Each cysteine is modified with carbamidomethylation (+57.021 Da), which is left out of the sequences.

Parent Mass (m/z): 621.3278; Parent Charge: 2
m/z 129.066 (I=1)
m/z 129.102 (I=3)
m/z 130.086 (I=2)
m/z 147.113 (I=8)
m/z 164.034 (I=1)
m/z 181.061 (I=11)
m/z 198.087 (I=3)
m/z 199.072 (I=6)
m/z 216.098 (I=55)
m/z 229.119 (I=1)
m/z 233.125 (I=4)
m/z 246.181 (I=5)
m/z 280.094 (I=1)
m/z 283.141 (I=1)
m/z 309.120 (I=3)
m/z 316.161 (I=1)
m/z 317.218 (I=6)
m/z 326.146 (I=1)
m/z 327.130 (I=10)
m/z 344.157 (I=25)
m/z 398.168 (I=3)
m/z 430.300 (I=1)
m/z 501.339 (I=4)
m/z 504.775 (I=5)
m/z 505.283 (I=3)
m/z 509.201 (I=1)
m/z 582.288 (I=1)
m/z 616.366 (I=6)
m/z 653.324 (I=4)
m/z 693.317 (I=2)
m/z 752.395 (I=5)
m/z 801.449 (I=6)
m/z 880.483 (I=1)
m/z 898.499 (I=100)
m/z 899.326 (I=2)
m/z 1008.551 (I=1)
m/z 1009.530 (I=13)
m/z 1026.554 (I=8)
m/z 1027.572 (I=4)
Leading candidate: SQQPGQDALAVK
Probability correct: 0.99
PTMs: none
Formula: C52H88N16O19
Calculated monoisotopic mass: 1240.6412 Da
Precursor mass error: -0.1 ppm
Explained intensity: 86%
Bonds covered: 9 of 11
Species: Homo sapiens
Observed mass: 1240.641 Da
Residues whose order the peaks leave open: S1-Q2, G5-Q6
Annotation:
m/z 129.066 (I=1) "n/a"
m/z 129.102 (I=3) "y1-H2O"
m/z 130.086 (I=2) "y1-NH3"
m/z 147.113 (I=8) "y1"
m/z 164.034 (I=1) "n/a"
m/z 181.061 (I=11) "n/a"
m/z 198.087 (I=3) "b2-H2O"
m/z 199.072 (I=6) "b2-NH3"
m/z 216.098 (I=55) "b2"
m/z 229.119 (I=1) "n/a"
m/z 233.125 (I=4) "n/a"
m/z 246.181 (I=5) "y2"
m/z 280.094 (I=1) "n/a"
m/z 283.141 (I=1) "QPG internal"
m/z 309.120 (I=3) "n/a"
m/z 316.161 (I=1) "a3"
m/z 317.218 (I=6) "y3"
m/z 326.146 (I=1) "b3-H2O"
m/z 327.130 (I=10) "b3-NH3"
m/z 344.157 (I=25) "b3"
m/z 398.168 (I=3) "PGQD internal"
m/z 430.300 (I=1) "y4"
m/z 501.339 (I=4) "y5"
m/z 504.775 (I=5) "y10-H2O^2+"
m/z 505.283 (I=3) "n/a"
m/z 509.201 (I=1) "n/a"
m/z 582.288 (I=1) "PGQDAL internal"
m/z 616.366 (I=6) "y6"
m/z 653.324 (I=4) "n/a"
m/z 693.317 (I=2) "n/a"
m/z 752.395 (I=5) "n/a"
m/z 801.449 (I=6) "y8"
m/z 880.483 (I=1) "y9-H2O"
m/z 898.499 (I=100) "y9"
m/z 899.326 (I=2) "n/a"
m/z 1008.551 (I=1) "y10-H2O"
m/z 1009.530 (I=13) "y10-NH3"
m/z 1026.554 (I=8) "y10"
m/z 1027.572 (I=4) "n/a"

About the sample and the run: The sample was taken from Homo sapiens. Peptide fragmentation: HCD.